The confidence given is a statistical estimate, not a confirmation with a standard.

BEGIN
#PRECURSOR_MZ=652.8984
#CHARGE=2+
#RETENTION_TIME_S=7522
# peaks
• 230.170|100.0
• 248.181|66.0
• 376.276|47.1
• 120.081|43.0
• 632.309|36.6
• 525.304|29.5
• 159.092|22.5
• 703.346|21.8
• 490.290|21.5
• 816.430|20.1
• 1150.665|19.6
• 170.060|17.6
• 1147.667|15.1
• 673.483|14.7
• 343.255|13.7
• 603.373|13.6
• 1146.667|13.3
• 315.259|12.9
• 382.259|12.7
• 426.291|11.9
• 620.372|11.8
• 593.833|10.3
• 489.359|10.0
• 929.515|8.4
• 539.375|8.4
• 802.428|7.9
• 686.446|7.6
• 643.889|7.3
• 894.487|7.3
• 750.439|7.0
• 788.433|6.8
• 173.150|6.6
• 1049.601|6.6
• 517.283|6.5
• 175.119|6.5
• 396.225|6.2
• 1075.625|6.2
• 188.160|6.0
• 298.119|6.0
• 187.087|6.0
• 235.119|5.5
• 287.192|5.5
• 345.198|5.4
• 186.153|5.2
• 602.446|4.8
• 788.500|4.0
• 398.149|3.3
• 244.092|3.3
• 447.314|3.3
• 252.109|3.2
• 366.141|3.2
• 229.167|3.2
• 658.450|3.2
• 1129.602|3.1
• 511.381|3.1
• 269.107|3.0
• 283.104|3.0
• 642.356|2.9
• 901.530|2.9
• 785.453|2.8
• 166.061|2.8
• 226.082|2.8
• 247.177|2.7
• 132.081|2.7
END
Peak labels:
- 230.170: intact tag
- 287.192: b1
- 376.276: y1
- 489.359: y2
- 517.283: b3
- 602.446: y3
- 632.309: b4
- 643.889: parent-H2O²⁺
- 673.483: y4
- 703.346: b5
- 788.433: a6
- 816.430: b6
- 929.515: b7
Shortlist: {"(+229.16)-GTEDALLK(+229.16)": 0.90}
PTMs: a TMT 6/10/11-plex tag on the N-terminus and a TMT 6/10/11-plex tag on K8 | Molecular formula: C52[13C]8H103N11[15N]2O18 | Monoisotopic mass: 1303.7753 Da | Precursor mass error: +5.3 ppm | Bond coverage: 6 of 7 | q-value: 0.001 | Protein match: Serum response factor-binding protein 1 (SRFBP1, Q8NEF9) | Protein positions: 43-50 | Species: Homo sapiens | Order not shown by the fragments: T2-E3

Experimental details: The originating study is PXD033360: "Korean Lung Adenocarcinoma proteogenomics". Species: Homo sapiens. Recorded for this sample: material: lung tissue; clinical group: never-smoker lung adenocarcinoma without EGFR or ALK alteration; extract: tryptic peptides, high-pH reversed-phase fraction, global proteome; fraction: 9. Digested with trypsin. MS/MS on Q Exactive, fragmentation by HCD.